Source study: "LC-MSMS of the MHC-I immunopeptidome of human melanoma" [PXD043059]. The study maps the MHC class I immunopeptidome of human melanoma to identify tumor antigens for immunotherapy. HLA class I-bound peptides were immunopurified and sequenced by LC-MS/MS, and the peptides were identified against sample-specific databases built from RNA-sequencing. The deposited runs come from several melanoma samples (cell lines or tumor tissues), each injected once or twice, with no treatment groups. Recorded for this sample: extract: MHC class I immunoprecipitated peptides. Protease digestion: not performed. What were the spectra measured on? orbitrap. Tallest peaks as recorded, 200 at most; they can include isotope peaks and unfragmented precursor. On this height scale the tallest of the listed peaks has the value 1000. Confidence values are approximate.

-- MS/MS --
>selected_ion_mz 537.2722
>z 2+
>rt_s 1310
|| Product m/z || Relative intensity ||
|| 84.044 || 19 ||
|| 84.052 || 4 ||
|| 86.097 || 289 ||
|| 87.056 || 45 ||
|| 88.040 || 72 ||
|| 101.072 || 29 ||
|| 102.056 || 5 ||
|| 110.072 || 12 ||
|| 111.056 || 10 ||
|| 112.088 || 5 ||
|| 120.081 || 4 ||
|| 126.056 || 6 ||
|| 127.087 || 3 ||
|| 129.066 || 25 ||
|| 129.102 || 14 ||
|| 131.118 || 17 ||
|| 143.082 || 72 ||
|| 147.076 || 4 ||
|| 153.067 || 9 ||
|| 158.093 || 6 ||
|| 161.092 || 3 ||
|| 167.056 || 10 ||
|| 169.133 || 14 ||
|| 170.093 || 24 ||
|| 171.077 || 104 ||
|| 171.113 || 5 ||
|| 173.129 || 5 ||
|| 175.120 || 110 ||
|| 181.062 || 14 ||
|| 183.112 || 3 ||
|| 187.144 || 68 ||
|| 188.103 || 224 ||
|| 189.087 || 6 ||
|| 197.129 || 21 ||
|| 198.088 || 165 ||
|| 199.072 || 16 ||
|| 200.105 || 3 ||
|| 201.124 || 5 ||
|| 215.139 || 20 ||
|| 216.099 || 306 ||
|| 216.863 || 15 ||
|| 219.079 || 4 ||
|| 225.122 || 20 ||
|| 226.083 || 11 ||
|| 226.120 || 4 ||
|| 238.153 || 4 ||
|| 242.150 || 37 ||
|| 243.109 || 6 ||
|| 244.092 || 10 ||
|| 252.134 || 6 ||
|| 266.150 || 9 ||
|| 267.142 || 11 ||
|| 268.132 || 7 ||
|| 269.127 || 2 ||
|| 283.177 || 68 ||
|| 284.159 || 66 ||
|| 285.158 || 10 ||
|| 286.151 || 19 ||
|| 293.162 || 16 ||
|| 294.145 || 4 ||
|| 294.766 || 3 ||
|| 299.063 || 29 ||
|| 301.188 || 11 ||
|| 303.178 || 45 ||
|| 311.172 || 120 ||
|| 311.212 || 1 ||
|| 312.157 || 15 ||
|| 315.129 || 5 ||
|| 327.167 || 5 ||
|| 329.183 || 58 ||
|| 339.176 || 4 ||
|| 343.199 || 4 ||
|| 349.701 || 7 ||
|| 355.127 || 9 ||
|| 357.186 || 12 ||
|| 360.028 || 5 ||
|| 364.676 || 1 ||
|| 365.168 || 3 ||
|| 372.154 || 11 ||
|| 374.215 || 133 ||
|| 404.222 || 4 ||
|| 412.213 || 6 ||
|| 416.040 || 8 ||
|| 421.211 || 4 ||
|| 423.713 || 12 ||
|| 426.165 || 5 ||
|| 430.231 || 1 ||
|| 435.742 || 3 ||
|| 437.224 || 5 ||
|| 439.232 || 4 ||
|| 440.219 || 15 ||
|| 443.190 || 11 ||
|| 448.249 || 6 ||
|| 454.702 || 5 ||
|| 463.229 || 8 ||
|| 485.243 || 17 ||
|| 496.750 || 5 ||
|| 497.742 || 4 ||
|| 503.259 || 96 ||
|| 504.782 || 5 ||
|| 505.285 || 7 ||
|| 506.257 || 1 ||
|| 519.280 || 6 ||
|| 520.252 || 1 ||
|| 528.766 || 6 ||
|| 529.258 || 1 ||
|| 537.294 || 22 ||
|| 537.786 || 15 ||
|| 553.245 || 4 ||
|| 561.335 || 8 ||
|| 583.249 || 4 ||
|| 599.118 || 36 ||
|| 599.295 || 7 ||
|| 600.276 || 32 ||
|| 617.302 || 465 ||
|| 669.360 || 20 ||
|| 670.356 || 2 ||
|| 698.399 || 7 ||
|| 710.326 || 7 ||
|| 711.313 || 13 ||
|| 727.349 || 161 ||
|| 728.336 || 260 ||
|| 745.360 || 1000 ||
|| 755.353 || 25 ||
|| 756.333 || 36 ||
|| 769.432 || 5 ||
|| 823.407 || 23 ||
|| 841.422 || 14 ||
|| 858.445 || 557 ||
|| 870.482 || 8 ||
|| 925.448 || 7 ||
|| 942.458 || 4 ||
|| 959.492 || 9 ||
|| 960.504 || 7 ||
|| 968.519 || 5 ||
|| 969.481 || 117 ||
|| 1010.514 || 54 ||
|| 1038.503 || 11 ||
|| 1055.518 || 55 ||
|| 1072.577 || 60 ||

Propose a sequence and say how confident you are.
NTIQNEAQR
Est. probability: 0.99

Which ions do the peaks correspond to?
175.120  y(1)
303.178  y(2)
374.215  y(3)
503.259  y(4)
252.134  y(4) 2+
617.302  y(5)
745.360  y(6)
858.445  y(7)
959.492  y(8)
216.099  b(2)
329.183  b(3)
158.093  y(1)-NH3
286.151  y(2)-NH3
357.186  y(3)-NH3
485.243  y(4)-H2O
599.295  y(5)-H2O
600.276  y(5)-NH3
727.349  y(6)-H2O
728.336  y(6)-NH3
841.422  y(7)-NH3
421.211  y(7)-NH3 2+
942.458  y(8)-NH3
198.088  b(2)-H2O
199.072  b(2)-NH3
311.172  b(3)-H2O
312.157  b(3)-NH3
439.232  b(4)-H2O
440.219  b(4)-NH3
87.056  a(1)
188.103  a(2)
301.188  a(3)
187.144  int(TI-CO)
197.129  int(TI-H2O)
200.105  int(AQ)
215.139  int(TI)
226.083  int(NE-H2O)
242.150  int(IQ)
243.109  int(QN)
244.092  int(NE)
315.129  int(NEA)
343.199  int(TIQ)
372.154  int(QNE)
443.190  int(QNEA)
84.044  immonium E-H2O
86.097  immonium L/I
101.072  immonium Q
102.056  immonium E
112.088  immonium R-NH3